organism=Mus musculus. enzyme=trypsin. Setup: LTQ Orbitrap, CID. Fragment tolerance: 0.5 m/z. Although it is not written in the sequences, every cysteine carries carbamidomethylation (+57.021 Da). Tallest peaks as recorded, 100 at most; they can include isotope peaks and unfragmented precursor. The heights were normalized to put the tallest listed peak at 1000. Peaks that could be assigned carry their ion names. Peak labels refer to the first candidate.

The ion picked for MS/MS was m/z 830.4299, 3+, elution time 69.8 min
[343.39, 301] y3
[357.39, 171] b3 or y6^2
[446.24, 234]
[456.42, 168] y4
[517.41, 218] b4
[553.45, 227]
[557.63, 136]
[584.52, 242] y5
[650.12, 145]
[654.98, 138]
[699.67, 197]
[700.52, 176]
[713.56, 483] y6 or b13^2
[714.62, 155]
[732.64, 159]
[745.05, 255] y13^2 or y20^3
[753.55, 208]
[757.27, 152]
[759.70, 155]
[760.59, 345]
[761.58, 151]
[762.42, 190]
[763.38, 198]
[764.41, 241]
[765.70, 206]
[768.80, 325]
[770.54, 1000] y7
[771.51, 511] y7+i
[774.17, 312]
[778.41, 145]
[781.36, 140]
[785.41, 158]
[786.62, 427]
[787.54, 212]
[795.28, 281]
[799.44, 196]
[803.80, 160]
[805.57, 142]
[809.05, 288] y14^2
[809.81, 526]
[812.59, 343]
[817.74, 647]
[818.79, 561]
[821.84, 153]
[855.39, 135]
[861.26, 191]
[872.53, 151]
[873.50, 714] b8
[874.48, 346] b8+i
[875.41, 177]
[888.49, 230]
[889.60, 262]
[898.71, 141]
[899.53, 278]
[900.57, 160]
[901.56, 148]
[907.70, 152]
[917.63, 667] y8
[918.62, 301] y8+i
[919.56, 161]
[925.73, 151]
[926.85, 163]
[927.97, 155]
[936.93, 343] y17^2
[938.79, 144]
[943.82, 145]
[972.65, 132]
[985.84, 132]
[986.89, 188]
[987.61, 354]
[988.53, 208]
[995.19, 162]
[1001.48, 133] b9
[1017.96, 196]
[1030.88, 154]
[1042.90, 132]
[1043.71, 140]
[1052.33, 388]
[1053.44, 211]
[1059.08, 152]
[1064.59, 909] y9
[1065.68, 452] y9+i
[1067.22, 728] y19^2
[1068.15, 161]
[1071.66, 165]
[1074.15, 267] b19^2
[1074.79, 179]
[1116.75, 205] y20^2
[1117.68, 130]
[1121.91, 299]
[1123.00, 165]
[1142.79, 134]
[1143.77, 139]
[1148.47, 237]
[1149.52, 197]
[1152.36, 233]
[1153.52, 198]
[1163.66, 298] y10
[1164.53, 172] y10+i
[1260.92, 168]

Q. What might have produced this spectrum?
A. CPVCTGVVKPDIVFFGEQLPAR
Confidence: high

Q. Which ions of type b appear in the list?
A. b4, b8, b9 and b19.

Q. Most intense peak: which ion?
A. m/z 770.54 is assigned as y7, that is, the last 7 residues (GEQLPAR), charge 1+.